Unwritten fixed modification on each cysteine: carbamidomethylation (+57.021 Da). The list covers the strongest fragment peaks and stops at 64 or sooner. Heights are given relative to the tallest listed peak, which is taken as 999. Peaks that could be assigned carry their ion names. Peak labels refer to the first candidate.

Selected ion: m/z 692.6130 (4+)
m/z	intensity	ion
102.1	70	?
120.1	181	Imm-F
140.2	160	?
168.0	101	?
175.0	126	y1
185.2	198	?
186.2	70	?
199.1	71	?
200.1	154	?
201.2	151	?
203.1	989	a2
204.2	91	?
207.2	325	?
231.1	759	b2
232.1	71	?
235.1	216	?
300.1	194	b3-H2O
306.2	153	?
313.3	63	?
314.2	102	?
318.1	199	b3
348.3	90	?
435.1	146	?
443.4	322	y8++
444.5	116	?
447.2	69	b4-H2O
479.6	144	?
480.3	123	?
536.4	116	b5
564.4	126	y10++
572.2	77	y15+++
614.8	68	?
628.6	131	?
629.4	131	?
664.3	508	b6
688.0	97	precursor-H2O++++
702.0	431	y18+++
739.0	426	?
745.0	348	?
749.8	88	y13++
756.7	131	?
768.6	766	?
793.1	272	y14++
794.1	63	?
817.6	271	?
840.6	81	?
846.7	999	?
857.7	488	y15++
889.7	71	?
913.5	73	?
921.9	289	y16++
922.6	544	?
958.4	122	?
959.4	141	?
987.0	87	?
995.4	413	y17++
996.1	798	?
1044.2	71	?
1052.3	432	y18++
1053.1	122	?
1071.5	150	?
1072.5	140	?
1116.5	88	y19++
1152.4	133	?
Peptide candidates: {"TESFAQLFEESLKEIETRPGSIVR selected as M+1": "70%", "TESFAQ[Deamidated]LFEESLKEIETRPGSIVR": "5%"}
Observed mass: 2766.423 Da (M+1 peak)

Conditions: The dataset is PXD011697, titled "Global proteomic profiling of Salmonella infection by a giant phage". Sample: Salmonella phage SPN3US. Sample details: material: cells; medium: M9CA medium with glucose. Digestion of the proteins employed trypsin. Note that the instrument was Orbitrap Fusion Lumos. Fragment tolerance: 0.5 m/z.